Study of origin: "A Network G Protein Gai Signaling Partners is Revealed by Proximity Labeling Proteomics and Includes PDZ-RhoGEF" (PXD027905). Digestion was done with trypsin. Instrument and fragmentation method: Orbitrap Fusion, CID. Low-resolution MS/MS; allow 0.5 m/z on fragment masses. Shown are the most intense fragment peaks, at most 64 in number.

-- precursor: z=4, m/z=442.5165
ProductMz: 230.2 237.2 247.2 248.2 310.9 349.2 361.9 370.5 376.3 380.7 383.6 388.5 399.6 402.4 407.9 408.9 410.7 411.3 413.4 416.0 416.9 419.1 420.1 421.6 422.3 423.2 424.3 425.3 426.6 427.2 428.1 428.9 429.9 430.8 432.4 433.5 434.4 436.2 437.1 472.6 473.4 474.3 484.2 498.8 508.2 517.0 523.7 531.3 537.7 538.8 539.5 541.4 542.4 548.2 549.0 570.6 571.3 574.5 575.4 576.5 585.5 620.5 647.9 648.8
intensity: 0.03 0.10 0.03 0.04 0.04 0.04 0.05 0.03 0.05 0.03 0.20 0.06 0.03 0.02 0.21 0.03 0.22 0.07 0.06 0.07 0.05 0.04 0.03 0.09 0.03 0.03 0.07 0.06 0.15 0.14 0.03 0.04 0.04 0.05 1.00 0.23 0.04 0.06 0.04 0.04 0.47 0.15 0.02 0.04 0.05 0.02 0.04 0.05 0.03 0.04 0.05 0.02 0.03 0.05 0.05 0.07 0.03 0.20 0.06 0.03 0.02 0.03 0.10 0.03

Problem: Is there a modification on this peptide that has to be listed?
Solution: The answer is yes: a TMT 6/10/11-plex tag on the N-terminus, a TMT 6/10/11-plex tag on K3, oxidation on M8 and a TMT 6/10/11-plex tag on K10.

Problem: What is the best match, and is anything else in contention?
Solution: [+229.1629]-STK[+229.1629]PGFAM[+15.9949]PK[+229.1629]
Estimated probability: 99%
Lower-ranked matches: -

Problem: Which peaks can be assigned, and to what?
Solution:
237.2: y2²⁺
376.3: y1
473.4: y2
474.3: y2 M+1
574.5: b7²⁺
647.9: b8²⁺